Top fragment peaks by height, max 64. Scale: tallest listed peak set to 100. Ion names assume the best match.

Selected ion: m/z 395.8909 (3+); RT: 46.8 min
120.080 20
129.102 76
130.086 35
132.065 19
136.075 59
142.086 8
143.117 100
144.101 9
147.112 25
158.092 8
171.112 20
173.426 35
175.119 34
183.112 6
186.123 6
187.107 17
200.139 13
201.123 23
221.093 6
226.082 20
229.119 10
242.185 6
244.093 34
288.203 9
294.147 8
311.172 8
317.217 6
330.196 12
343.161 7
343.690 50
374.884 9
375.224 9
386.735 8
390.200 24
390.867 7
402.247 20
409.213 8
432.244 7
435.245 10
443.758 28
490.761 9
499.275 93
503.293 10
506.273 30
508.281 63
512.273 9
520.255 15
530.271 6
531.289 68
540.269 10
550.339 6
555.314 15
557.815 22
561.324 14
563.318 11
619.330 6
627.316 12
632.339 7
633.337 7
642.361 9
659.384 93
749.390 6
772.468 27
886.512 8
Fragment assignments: y1 +R 175.12, y2 +L 288.20, y3 +N 402.25, y4 +E 531.29, y5 +K 659.38, y5²⁺ 330.20, y6 +I 772.47, y6²⁺ 386.74, y7 +N 886.51, y7²⁺ 443.76, y8²⁺ +E 508.28, y9²⁺ +V 557.82, b2 +AV 171.11, b9²⁺ 506.27, y1-NH3 158.09, y5-NH3 642.36, y7-NH3²⁺ 435.25, y8-H2O²⁺ 499.28, a2 143.12, VE-CO internal 201.12, EN-H2O internal 226.08, VE internal 229.12, IK internal 242.19, EN internal 244.09, VEN internal 343.16
Candidate sequences:
1. AVENIKENLR	almost certain, 99%
Modified residues: none | Formula: C50H88N16O17 | Matched intensity: 55% | Bonds covered: 9 of 9 | Source protein: cysteine-S-conjugate beta-lyase (CLOSTASPAR_01693, C0CXH2) | Residues: 382-391 | Organism: [Clostridium] asparagiforme | Measured neutral mass: 1184.651 Da | Residues the ladder does not order: none

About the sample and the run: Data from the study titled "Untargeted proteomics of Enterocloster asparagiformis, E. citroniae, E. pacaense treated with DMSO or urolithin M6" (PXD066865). Peptides were generated by digestion with trypsin. Source instrument: Orbitrap Fusion.